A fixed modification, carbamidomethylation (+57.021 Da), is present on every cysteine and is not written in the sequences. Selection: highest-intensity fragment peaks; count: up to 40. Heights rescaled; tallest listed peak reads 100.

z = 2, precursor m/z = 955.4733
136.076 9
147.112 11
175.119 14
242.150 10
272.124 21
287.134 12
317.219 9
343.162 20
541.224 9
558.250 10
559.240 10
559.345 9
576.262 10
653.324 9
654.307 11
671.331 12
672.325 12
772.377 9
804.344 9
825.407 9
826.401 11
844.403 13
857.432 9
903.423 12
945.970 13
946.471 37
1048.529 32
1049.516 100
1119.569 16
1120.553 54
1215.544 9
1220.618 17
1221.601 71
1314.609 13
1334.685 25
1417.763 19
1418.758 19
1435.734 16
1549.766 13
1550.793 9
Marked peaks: 1049.516 y9, 1221.601 y11, 1120.553 y10, 946.471 prec-H2O²⁺, 1334.685 y12, 272.124 b3-H2O, 343.162 b4-H2O, 1435.734 y13, 844.403 b9-NH3, 1549.766 y14, 287.134 internal TAN, 671.331 b7-H2O, 672.325 b7-NH3, 147.112 y1, 576.262 b6, 558.250 b6-H2O, 559.240 b6-NH3, 136.076 imm Y, 317.219 y3, 559.345 y5, 772.377 b8-H2O
Putative IDs:
1) STTANTLTAPYN[+0.9840]DLEAVK (strong, 90%)
Precursor error: +0.2 ppm
Intensity explained: 66%
Bonds covered: 9 of 17
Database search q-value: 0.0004
Measured neutral mass: 1908.932 Da

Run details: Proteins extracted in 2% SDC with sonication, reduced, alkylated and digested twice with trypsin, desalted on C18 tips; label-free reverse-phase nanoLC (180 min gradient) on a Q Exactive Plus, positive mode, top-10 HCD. Recorded for this sample: organism: Synechococcus; treatment: cyanophage infection. Protein cleavage by trypsin. The experiment used HCD for fragmentation.